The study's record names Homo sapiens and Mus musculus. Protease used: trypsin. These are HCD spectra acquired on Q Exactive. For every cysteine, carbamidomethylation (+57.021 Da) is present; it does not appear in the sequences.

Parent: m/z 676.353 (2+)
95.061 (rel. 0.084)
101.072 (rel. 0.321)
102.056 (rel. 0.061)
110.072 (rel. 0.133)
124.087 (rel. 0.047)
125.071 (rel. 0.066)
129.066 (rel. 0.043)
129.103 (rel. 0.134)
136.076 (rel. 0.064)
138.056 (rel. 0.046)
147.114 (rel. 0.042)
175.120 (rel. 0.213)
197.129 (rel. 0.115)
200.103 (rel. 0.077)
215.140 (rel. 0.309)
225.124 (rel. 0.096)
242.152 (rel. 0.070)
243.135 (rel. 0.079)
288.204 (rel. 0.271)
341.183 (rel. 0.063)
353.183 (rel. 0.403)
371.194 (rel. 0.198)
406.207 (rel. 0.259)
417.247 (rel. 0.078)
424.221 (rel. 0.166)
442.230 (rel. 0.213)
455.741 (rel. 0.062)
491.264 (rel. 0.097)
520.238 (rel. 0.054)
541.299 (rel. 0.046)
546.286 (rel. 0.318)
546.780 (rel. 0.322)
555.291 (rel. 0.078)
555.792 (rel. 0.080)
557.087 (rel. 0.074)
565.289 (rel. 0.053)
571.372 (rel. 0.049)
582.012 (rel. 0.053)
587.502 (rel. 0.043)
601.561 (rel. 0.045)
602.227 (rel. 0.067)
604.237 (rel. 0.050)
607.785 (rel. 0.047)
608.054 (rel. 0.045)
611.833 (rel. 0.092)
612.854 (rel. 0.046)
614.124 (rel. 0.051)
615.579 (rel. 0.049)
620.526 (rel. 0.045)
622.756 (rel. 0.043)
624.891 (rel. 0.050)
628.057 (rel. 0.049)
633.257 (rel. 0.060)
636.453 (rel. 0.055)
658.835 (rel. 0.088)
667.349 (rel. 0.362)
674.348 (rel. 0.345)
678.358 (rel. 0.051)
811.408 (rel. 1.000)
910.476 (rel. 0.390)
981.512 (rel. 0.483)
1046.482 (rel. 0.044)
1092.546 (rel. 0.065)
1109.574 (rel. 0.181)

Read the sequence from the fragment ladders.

The 2+ precursor at m/z 676.353 corresponds to a neutral mass of 1350.691 Da.

y series from the C-terminal end, starting value H2O + H+ (19.018):
y1 175.120: +156.102 = R
y2 288.204: +113.084 = L/I
y3 417.247: +129.043 = E
y4 546.286: +129.039 = E
y5 674.348: +128.062 = Q
y6 811.408: +137.060 = H
y7 910.476: +99.068 = V
y8 981.512: +71.036 = A
y9 1109.574: +128.062 = Q
Mass difference, last y ion to MH+: 242.12 = tentatively E + L/I, or K + N, order unknown

b series, reading in from the N-terminus, initial value a proton (1.007):
b2 243.135: +242.128 = tentatively E + L/I, or K + N, order unknown
b3 371.194: +128.059 = Q
b4 442.230: +71.036 = A
b5 541.299: +99.069 = V
b6 678.358: +137.059 = H

Sequence with mass gaps: {242.128}QAVHQEELR. L stands for leucine or isoleucine, which have the same mass.

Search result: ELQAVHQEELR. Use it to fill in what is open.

EL accounts for the 242.128 gap (calc. 242.127).
Whole peptide: calculated 1350.689 Da, measured 1350.691.

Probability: 99%
Fragment assignments:
| m/z | ion |
|---|---|
| 175.120 | y1+ |
| 288.204 | y2+ |
| 417.247 | y3+ |
| 546.286 | y4+ |
| 674.348 | y5+ |
| 811.408 | y6+ |
| 406.207 | y6++ |
| 910.476 | y7+ |
| 455.741 | y7++ |
| 981.512 | y8+ |
| 491.264 | y8++ |
| 1109.574 | y9+ |
| 555.291 | y9++ |
| 611.833 | y10++ |
| 243.135 | b2+ |
| 371.194 | b3+ |
| 442.230 | b4+ |
| 541.299 | b5+ |
| 678.358 | b6+ |
| 1092.546 | y9-NH3+ |
| 546.780 | y9-NH3++ |
| 225.124 | b2-H2O+ |
| 353.183 | b3-H2O+ |
| 424.221 | b4-H2O+ |
| 102.056 | a1+ |
| 215.140 | a2+ |
| 667.349 | p-H2O++ |
| 200.103 | QA internal |
| 242.152 | LQ internal |
| 101.072 | imm Q |
| 110.072 | imm H |
| 555.792 | y9++ isotope |